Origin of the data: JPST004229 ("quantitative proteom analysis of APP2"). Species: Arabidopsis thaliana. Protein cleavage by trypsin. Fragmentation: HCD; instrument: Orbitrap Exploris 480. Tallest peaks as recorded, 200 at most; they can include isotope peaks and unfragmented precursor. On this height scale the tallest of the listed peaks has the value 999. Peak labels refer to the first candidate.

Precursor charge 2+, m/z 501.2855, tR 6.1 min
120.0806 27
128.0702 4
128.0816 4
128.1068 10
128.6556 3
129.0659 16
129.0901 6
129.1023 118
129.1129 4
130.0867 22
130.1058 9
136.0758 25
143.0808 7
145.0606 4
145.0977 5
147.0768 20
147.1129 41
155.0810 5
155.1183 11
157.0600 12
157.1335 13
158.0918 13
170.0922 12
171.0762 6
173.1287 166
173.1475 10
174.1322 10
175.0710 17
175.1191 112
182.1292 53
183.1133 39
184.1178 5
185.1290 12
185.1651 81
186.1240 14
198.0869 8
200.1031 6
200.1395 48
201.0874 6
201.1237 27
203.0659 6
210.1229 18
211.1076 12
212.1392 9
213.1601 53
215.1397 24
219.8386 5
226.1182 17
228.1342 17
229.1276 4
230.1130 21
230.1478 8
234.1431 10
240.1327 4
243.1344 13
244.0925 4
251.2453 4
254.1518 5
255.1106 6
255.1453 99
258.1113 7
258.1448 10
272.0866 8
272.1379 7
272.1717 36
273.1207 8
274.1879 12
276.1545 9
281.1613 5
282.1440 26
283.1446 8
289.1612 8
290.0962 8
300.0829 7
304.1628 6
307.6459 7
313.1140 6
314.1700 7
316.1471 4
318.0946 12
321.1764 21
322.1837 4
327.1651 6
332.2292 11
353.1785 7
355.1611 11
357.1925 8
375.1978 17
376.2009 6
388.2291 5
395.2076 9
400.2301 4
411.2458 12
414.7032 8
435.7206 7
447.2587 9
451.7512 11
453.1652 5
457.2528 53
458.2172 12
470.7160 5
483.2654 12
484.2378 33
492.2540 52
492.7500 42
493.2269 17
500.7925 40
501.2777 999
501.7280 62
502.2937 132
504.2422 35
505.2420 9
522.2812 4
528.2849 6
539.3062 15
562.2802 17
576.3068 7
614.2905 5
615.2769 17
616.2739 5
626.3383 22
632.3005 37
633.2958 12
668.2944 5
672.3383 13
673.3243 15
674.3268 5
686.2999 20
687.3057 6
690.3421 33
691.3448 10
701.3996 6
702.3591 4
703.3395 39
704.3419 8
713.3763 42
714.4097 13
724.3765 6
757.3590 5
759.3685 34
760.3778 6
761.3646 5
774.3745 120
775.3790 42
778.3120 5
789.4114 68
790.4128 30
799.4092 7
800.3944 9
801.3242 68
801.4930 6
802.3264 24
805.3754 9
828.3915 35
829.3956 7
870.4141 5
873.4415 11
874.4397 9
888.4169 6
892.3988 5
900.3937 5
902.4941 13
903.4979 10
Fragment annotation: y1-H2O = 129.1023; y1-NH3 = 130.0867; y1-H2O isotope = 130.1058; y1 = 147.1129; a2 = 185.1651; b2 = 213.1601; y3 = 332.2292; y7 2+ = 395.2076; y4 = 447.2587; y8 2+ = 451.7512; y5 = 562.2802; y6-H2O = 672.3383; y6 = 690.3421; y6 isotope = 691.3448; y7 = 789.4114; y7 isotope = 790.4128; y8 = 902.4941; y8 isotope = 903.4979
Match: VLVQDDGKK [99%]
Modified residues: none; Calculated monoisotopic mass: 1000.5553 Da; Precursor mass error: +1.1 ppm; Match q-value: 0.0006; Order not fixed by the main ion series: G7-K8